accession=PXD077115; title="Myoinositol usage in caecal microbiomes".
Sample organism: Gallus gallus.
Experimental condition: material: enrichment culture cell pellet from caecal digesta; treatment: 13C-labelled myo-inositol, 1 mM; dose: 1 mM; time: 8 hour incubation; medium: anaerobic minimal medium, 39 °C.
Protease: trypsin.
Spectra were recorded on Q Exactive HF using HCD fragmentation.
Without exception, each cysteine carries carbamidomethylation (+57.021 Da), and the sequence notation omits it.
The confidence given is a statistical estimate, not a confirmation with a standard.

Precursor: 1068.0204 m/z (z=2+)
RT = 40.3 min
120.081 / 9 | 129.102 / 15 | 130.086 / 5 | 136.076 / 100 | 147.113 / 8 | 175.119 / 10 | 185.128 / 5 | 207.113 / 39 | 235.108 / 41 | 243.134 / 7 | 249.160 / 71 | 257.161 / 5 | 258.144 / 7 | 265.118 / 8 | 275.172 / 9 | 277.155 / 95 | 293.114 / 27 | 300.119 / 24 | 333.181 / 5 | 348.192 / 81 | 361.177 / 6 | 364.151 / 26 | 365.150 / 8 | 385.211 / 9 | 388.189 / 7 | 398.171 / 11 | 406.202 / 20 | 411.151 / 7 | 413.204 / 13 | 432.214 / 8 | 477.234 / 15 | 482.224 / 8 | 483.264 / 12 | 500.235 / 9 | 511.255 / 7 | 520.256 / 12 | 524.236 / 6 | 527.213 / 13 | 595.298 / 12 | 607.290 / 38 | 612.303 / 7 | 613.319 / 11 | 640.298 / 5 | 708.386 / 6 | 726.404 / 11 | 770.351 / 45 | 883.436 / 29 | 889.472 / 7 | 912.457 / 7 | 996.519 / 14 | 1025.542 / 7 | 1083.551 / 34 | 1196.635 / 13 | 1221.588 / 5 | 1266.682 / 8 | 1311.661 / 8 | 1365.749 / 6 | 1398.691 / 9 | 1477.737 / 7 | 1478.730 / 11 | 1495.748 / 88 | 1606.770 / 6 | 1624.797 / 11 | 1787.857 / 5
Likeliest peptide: LYAYEPSDISLLYSNMQK 99%
Formula: C97H147N21O31S; Share of listed intensity explained: 83%; Bonds covered: 15 of 17; Taxon: Gallus gallus; Observed mass: 2134.026 Da
Ion assignments:
m/z 147.113: y1
m/z 275.172: y2
m/z 520.256: y4
m/z 607.290: y5
m/z 770.351: y6
m/z 883.436: y7
m/z 996.519: y8
m/z 1083.551: y9
m/z 1196.635: y10
m/z 1311.661: y11
m/z 1398.691: y12
m/z 1495.748: y13
m/z 1624.797: y14
m/z 1787.857: y15
m/z 277.155: b2
m/z 348.192: b3
m/z 511.255: b4
m/z 640.298: b5
m/z 129.102: y1-H2O
m/z 130.086: y1-NH3
m/z 257.161: y2-H2O
m/z 258.144: y2-NH3
m/z 1477.737: y13-H2O
m/z 1478.730: y13-NH3
m/z 1606.770: y14-H2O
m/z 249.160: a2
m/z 483.264: a4
m/z 612.303: a5
m/z 207.113: internal YA-CO
m/z 235.108: internal YA
m/z 265.118: internal YE-CO
m/z 293.114: internal YE
m/z 300.119: internal PSD
m/z 364.151: internal AYE
m/z 398.171: internal YAY
m/z 413.204: internal PSDI
m/z 500.235: internal PSDIS
m/z 527.213: internal YAYE
m/z 613.319: internal PSDISL
m/z 136.076: imm(Y)